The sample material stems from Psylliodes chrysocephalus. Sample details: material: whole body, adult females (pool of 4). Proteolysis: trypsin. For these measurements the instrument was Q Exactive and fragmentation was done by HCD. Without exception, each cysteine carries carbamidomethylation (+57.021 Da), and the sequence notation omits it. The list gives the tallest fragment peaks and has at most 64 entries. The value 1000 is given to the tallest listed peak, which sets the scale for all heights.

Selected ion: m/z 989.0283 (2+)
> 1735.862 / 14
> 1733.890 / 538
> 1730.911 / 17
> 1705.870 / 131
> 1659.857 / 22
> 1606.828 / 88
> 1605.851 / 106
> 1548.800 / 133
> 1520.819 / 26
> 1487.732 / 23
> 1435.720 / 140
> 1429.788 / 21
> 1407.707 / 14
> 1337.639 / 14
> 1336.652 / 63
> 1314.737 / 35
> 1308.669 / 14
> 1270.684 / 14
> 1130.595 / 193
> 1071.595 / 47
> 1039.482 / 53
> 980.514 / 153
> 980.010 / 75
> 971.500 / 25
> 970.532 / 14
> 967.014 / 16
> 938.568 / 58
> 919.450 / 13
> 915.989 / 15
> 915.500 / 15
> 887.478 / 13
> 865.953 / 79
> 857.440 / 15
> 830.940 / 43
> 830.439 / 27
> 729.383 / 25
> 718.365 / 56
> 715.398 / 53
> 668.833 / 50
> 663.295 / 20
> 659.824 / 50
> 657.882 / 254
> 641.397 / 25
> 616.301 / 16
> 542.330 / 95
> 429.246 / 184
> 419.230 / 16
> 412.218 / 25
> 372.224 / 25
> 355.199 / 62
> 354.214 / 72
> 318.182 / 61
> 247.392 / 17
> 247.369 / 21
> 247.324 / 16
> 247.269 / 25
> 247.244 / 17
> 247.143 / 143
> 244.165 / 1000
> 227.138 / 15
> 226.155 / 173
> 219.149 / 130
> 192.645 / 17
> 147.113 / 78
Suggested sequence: FVATEN(deam)GYRPTVVIGQPK
Confidence: confident, 99%
Elemental formula: C90H141N23O27
Calculated mass: 1976.0367 Da
Precursor mass error: +2.7 ppm
Intensity explained: 84%
Bonds covered: 13 of 17
Observed mass: 1976.042 Da
Order taken from the database: G7-R9, P10-V12
Identified fragments:
147.113,y(1)
244.165,y(2)
372.224,y(3)
429.246,y(4)
542.330,y(5)
641.397,y(6)
938.568,y(9)
1314.737,y(12)
657.882,y(12)++
1429.788,y(13)
715.398,y(13)++
1659.857,y(15)
830.439,y(15)++
1730.911,y(16)
865.953,y(16)++
915.500,y(17)++
247.143,b(2)
318.182,b(3)
419.230,b(4)
663.295,b(6)
1039.482,b(9)
1336.652,b(12)
668.833,b(12)++
1435.720,b(13)
718.365,b(13)++
1548.800,b(14)
1605.851,b(15)
1733.890,b(16)
226.155,y(2)-H2O
227.138,y(2)-NH3
354.214,y(3)-H2O
355.199,y(3)-NH3
412.218,y(4)-NH3
857.440,y(16)-NH3++
659.824,b(12)-H2O++
219.149,a(2)
1520.819,a(14)
980.010,p-H2O++
980.514,p-NH3++
830.940,y(15)++ 13C